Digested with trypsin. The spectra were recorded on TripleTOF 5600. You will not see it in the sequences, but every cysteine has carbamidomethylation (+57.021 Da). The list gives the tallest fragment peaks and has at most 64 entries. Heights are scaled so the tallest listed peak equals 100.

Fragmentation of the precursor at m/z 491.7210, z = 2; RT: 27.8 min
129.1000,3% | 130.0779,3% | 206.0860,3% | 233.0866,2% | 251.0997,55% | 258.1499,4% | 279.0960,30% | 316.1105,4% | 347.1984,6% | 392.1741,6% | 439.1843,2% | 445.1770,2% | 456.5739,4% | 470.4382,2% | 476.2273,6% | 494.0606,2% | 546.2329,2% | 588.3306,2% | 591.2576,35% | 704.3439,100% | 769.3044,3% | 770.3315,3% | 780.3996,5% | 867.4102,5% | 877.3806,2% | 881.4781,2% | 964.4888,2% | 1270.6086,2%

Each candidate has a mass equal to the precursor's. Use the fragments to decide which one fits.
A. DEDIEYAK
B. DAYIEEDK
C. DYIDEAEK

C (DYIDEAEK). Count of matched b and y ions: 1 for A, 1 for B and 7 for C.

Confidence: confident
Fragment assignments:
- 347.20: y3
- 476.23: y4
- 591.26: y5
- 704.34: y6
- 867.41: y7
- 279.10: b2
- 392.17: b3
- 129.10: y1-H2O
- 258.15: y2-H2O
- 251.10: a2
- 316.11: int. DEA